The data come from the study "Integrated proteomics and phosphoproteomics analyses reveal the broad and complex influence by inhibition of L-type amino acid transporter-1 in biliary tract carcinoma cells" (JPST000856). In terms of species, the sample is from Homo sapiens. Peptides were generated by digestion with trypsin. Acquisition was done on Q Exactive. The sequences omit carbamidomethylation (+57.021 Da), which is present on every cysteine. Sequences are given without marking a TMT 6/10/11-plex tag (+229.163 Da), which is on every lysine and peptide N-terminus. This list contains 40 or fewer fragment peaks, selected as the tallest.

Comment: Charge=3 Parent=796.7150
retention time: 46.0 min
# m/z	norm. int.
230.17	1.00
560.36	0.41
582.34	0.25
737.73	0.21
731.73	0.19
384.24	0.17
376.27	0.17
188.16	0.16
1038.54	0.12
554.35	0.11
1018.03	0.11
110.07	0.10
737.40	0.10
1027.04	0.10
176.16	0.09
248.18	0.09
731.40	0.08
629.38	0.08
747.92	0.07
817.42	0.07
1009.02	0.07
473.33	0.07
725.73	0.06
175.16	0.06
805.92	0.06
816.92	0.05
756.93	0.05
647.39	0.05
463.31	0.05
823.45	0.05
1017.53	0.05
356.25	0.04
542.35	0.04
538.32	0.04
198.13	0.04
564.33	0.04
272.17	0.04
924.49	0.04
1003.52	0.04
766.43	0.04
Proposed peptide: PGPTPSGTNVGSS(+79.97)GRS(+79.97)PSK
Assignment confidence: low
Could also be: PGPTPSGTNVGS(+79.97)SGRS(+79.97)PSK (very low); PGPTPSGTNVGS(+79.97)S(+79.97)GRSPSK (very low)
These differ only in where the modification sits.
Species: Homo sapiens | Measured neutral mass: 2387.123 Da
Peak identities (top candidate): intact tag = 230.17; y3-NH3++ = 272.17; a2 = 356.25; y1 = 376.27; b2 = 384.24; y2 = 463.31; y3-H2O = 542.35; a4 = 554.35; y3 = 560.36; b4-H2O = 564.33; b4 = 582.34; y4-H3PO4 = 629.38; b6 = 766.43; b7 = 823.45; b8 = 924.49; b9 = 1038.54